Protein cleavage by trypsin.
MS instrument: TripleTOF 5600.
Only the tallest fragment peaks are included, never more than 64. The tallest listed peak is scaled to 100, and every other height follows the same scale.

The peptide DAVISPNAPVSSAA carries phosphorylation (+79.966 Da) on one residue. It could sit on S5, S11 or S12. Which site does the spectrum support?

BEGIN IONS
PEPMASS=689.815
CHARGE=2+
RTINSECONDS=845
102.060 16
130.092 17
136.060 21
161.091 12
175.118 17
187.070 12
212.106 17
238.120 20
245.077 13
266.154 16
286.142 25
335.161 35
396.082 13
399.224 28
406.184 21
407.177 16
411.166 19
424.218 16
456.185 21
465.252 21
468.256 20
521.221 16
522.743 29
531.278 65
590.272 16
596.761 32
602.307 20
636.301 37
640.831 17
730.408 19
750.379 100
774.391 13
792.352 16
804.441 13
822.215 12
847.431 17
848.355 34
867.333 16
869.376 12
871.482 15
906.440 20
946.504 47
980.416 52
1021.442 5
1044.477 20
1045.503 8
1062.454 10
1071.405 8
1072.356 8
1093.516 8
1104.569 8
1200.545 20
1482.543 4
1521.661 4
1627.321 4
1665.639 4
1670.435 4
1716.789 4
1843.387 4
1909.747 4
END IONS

The signal assigned to y4 at 335.161, y6 at 531.278 and b8 at 848.355 is compatible with S5 and not with S11. What is seen for y4 at 335.161, y6 at 531.278 and b8 at 848.355 fits S5 and does not fit S12. The modified site is S5, giving DAVIS(+79.97)PNAPVSSAA.

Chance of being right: 99%
What each peak is: 750.379 (b8-H3PO4); 531.278 (y6); 980.416 (y10); 946.504 (b10-H3PO4); 335.161 (y4); 848.355 (b8); 399.224 (b4); 286.142 (b3); 602.307 (y7); 1044.477 (b10); 1200.545 (b12-H2O); 640.831 (precursor-H3PO4 2+); 847.431 (b9-H3PO4); 161.091 (y2); 187.070 (b2)